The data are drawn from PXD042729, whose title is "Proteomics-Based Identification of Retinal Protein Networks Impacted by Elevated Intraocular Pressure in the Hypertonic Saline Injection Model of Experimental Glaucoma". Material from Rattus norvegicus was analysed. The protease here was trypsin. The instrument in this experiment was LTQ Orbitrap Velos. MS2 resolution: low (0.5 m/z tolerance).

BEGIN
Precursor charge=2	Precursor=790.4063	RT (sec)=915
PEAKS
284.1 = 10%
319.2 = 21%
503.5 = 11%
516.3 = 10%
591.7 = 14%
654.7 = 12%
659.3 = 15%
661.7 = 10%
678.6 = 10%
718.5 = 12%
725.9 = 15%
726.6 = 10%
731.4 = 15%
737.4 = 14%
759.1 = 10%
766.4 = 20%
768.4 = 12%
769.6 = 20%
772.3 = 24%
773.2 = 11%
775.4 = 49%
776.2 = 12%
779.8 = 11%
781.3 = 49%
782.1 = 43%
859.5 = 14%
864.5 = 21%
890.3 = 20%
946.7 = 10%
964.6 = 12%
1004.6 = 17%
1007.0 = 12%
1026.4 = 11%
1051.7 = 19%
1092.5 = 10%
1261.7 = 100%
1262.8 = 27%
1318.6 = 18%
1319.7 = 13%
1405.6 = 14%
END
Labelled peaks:
* 319.2 = y3
* 503.5 = b5
* 781.3 = precursor-H2O²⁺
* 946.7 = b10
* 964.6 = y10
* 1261.7 = b13
* 1262.8 = b13+i
* 1318.6 = b14
* 1319.7 = b14+i
* 1405.6 = b15
Ranked matches:
#1 SRTASLTSAASIDGSR (90%)
PTMs: none; Mass error: +1.2 ppm; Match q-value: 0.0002; Protein: Protein NDRG2 (Ndrg2, Q8VBU2); Protein positions: 328-343; Taxon: Rattus norvegicus; Precursor neutral mass: 1578.798 Da